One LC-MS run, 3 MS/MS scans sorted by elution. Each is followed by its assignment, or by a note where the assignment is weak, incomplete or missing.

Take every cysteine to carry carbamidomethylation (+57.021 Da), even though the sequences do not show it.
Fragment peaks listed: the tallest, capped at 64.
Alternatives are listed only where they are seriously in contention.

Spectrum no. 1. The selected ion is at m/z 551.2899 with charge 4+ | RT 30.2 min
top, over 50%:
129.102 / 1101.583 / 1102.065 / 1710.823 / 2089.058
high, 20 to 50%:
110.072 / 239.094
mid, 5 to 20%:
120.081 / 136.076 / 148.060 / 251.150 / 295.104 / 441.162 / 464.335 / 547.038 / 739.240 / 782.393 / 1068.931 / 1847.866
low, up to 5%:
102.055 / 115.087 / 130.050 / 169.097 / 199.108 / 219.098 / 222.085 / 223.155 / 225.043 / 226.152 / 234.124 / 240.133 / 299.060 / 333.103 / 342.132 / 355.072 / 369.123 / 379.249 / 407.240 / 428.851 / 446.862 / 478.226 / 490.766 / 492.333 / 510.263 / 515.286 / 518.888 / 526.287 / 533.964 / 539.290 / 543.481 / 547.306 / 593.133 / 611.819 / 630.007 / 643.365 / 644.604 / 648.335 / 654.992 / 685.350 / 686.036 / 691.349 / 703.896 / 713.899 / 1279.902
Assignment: IKLHPEDFPEKEKKTYAE, good
Annotation: 102.055 immonium E; 110.072 immonium H; 120.081 immonium F; 130.050 y1-H2O+; 136.076 immonium Y; 148.060 y1+; 219.098 y2+; 342.132 internal-PED; 379.249 internal-KLH; 464.335 a4+; 490.766 b8++; 492.333 b4+; 515.286 internal-EKEK; 539.290 b9++; 547.038 p-NH3++++; 611.819 y10++; 685.350 y11++; 1101.583 p++; 1710.823 y14+; 1847.866 y15+; 2089.058 y17+

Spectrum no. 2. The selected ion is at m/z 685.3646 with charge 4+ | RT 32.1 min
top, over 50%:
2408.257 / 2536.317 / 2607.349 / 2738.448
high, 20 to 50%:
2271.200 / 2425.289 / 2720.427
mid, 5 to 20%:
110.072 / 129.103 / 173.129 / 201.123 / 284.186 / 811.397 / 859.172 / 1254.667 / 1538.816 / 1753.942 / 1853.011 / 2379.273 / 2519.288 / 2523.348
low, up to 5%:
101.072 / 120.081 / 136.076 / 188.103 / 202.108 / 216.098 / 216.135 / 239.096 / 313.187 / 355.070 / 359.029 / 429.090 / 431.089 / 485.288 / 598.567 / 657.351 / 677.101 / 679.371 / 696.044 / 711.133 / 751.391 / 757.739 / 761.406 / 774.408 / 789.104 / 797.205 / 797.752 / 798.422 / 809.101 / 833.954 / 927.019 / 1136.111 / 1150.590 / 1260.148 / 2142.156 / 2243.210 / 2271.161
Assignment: KGEIKDGLEVMLSVPKRANDAMHLS, speculative; NTVEANMRKRRKEATSVLGEHQAL, speculative
More than one sequence is compatible with the scan.
Annotation under the best match: 110.072 immonium H; 201.123 y2-H2O+; 657.351 b12++; 761.406 y14-NH3++; 1538.816 y14+; 2536.317 y23-NH3+; 2738.448 p+

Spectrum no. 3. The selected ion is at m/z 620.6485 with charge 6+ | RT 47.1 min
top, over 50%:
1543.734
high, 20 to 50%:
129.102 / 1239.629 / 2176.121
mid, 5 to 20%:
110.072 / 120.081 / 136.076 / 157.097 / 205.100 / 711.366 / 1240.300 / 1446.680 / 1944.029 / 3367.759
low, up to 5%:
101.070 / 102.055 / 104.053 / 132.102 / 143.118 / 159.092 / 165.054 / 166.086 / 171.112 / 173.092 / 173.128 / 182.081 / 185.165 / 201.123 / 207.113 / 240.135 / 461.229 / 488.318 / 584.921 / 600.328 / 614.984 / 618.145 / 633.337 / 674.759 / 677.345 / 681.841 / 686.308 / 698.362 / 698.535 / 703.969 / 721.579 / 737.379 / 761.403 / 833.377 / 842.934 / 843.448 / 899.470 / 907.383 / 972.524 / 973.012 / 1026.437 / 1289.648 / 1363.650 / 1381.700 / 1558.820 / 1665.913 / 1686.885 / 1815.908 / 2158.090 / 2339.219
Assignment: no confident match

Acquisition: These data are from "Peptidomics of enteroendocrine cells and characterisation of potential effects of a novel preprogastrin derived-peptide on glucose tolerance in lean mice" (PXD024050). The specimen is from Mus musculus. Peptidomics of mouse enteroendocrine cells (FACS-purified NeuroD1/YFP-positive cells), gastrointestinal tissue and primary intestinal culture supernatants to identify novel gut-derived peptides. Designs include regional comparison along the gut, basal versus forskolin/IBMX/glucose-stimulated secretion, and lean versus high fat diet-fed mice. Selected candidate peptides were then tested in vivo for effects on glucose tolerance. The peptides were not produced by a protease digestion step. Run on Q Exactive.